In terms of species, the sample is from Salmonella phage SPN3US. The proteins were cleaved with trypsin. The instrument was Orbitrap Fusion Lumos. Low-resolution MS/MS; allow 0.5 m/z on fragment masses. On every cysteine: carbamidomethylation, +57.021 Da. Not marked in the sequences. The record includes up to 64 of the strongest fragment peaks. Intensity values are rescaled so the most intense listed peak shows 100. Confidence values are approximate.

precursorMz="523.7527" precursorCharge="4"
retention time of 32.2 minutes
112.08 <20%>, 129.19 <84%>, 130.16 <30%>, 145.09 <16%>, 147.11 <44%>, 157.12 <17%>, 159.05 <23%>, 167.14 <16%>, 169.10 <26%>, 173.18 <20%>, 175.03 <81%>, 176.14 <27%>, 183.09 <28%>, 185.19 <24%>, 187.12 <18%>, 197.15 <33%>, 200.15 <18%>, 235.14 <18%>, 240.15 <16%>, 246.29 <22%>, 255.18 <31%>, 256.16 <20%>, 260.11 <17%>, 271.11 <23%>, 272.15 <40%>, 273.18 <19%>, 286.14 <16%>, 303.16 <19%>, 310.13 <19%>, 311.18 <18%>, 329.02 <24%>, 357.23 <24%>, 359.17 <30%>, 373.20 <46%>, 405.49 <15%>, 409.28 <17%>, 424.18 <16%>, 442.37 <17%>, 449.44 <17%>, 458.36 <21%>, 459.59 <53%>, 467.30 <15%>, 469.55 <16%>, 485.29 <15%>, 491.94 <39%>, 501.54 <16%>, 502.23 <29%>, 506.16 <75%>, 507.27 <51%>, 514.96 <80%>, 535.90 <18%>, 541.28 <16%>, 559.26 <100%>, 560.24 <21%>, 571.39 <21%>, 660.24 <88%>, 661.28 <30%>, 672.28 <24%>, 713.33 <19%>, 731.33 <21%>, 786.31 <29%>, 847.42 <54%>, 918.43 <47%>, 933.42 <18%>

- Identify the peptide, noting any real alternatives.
  REKDEQQSSATTATGETPR - 0.99

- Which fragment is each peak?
  a1+ = 129.19, y1-H2O+ = 157.12, y1+ = 175.03, y3++ = 187.12, y2+ = 272.15, b2+ = 286.14, y3+ = 373.20, y9++ = 467.30, y4+ = 502.23, b9-H2O++ = 535.90, y5-H2O+ = 541.28, y5+ = 559.26, y5+ isotope = 560.24, b10-H2O++ = 571.39, y6+ = 660.24, y6+ isotope = 661.28, b12-H2O++ = 672.28, y7-H2O+ = 713.33, y7+ = 731.33, b6+ = 786.31, y9+ = 933.42

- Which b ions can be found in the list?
  b2 and b6.